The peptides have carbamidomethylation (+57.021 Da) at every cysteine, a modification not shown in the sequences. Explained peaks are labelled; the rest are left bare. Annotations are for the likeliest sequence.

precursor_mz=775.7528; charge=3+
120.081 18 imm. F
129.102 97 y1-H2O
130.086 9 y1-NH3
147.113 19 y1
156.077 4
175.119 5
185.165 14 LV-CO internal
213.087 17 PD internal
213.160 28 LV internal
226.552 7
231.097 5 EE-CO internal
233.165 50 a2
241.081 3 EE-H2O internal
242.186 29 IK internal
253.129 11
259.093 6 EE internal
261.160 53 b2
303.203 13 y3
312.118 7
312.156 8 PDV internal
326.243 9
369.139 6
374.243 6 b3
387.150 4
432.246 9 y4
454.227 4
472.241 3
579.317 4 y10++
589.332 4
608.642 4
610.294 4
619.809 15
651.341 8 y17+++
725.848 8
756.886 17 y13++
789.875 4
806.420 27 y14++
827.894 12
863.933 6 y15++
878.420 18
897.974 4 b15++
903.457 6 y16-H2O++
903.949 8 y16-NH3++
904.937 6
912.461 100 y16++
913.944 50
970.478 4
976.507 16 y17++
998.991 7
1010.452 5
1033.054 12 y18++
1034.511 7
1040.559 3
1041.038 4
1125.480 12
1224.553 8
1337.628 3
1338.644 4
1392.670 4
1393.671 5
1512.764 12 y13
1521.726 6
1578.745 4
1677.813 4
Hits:
- FIIKPDVPEEERNNLVEGVK (high)
PTMs: none
Chemical formula: C104H169N27O33
Theoretical neutral mass: 2324.2376 Da
Precursor mass error: -0.4 ppm
Matched intensity: 70%
Bonds covered: 11 of 19
Protein match: Small ribosomal subunit protein bS6 (rpsF, H9UA36)
Position in protein: 8-27
Species: Fervidobacterium pennivorans
Neutral mass: 2324.237 Da
Residues whose order the peaks leave open: F1-I2, P8-E10, E11-L15, G18-V19

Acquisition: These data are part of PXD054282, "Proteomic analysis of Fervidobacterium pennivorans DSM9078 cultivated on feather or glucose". Sample from Fervidobacterium pennivorans DSM 9078. Digestion was done with trypsin. The instrument used was Orbitrap Exploris 480.